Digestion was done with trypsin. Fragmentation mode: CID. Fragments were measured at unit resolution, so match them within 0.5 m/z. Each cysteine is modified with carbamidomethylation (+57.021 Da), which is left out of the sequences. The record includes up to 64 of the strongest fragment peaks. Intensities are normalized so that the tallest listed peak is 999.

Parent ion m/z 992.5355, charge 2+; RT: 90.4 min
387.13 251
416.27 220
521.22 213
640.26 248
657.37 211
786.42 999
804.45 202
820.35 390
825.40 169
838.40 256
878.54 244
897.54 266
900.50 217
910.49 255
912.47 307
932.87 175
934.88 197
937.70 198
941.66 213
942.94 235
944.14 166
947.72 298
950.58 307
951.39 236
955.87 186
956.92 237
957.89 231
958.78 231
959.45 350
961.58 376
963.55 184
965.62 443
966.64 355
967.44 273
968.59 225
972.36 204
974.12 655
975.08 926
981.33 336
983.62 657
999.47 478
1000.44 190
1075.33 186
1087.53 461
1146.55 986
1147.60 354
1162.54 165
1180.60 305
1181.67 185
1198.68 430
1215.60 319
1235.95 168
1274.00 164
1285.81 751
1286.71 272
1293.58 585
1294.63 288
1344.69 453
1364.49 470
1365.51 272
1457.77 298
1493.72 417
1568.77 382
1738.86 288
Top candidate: DLGQLIEQTTVEQLGIAR [almost certain]
PTMs: none | Chemical formula: C85H146N24O30 | Monoisotopic mass: 1983.0637 Da | Mass error: -3.6 ppm | Explained intensity: 28% | Measured neutral mass: 1983.056 Da | Order not shown by the fragments: D1-L2, G3-L5, T9-V11, Q13-L14, G15-I16, A17-R18
Interpreted peaks: 416.27 y4, 640.26 b6, 657.37 y6, 786.42 y7, 878.54 y16++, 897.54 b8, 983.62 prec-H2O++, 1087.53 y10, 1180.60 b11-H2O, 1181.67 b11-H2O isotope, 1198.68 b11, 1215.60 y11, 1344.69 y12, 1457.77 y13, 1568.77 b14, 1738.86 b16